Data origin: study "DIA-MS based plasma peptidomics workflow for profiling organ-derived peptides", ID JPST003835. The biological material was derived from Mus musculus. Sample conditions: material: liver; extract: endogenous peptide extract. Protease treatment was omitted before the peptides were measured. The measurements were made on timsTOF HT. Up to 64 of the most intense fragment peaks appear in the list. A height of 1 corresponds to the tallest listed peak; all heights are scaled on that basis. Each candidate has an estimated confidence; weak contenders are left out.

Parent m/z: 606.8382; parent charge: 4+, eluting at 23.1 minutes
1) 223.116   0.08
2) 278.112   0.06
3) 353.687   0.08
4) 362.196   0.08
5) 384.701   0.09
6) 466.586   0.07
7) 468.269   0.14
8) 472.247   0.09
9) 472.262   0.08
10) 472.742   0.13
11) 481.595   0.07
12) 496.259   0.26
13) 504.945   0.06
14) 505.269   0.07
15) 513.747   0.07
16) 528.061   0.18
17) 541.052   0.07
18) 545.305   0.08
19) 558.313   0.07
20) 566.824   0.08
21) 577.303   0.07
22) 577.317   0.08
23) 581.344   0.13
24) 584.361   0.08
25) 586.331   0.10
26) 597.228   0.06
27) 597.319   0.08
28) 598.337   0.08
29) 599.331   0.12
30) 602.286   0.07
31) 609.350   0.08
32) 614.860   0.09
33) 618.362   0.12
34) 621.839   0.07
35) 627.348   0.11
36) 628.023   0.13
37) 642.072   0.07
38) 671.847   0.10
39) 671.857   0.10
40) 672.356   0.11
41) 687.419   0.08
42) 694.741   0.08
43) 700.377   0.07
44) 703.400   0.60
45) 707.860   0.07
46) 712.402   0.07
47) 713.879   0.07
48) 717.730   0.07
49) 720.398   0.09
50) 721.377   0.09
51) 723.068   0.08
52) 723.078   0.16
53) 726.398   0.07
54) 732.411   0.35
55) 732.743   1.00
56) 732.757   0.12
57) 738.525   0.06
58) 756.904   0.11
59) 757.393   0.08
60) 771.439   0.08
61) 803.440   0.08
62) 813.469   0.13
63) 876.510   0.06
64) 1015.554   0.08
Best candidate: TRTHINYGVKGDVAVIRINSPN
Assignment confidence: confident, 99%
Not ruled out: none
Mods: none | Precursor error: +8.4 ppm | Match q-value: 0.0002 | Neutral mass: 2423.324 Da | Residues the ladder does not order: T1-R2, T3-H4, Y7-G8, V9-G11, R17-N19, P21-N22
Assigned peaks:
b19³⁺	703.400
b20³⁺	732.411
b4	496.259
a4	468.269
y7	813.469
y11²⁺	599.331
b14²⁺	756.904
b12²⁺	671.847
b8²⁺	472.247
b13²⁺	721.377
b5	609.350
y20³⁺	723.068
b6-NH3²⁺	353.687
b6²⁺	362.196
b10-NH3²⁺	577.303
y6	700.377
b14³⁺	504.945